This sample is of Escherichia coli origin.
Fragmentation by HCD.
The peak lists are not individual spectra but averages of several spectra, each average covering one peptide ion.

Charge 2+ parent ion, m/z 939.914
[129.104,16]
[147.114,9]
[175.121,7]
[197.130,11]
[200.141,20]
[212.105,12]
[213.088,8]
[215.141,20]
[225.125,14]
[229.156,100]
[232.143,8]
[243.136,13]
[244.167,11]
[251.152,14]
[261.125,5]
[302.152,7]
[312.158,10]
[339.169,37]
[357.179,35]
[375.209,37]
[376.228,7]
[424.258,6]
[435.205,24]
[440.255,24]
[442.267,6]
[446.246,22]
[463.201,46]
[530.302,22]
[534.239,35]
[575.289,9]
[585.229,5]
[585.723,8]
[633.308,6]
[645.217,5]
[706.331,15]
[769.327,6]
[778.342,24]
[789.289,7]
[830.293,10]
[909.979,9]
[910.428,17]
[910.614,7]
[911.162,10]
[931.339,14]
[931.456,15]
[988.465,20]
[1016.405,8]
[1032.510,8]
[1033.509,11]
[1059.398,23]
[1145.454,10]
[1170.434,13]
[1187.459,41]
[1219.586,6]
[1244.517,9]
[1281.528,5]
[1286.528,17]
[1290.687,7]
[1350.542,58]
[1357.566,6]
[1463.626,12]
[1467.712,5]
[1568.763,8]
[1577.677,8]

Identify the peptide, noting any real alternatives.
{"ELNIC[Carbamidomethyl]TGCGPGAMEAPMK": "99%"}

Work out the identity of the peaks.
339.169 = b3-H2O, 375.209 = y3, 357.179 = b3, 446.246 = y4, 215.141 = a2, 988.465 = y10, 129.104 = y1-H2O, 706.331 = y6, 225.125 = b2-H2O, 243.136 = b2, 212.105 = GPG internal, 575.289 = y5, 147.114 = y1, 261.125 = y2-NH3

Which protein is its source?
Pyrimidine/purine nucleotide 5'-monophosphate nucleosidase (ppnN, P0ADR8), residues 178 to 195.

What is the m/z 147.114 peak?
It is y1 at m/z 147.114: the last residue (K), charge 1+.

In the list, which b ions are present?
b2 and b3.

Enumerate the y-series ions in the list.
y1, y3, y4, y5, y6 and y10.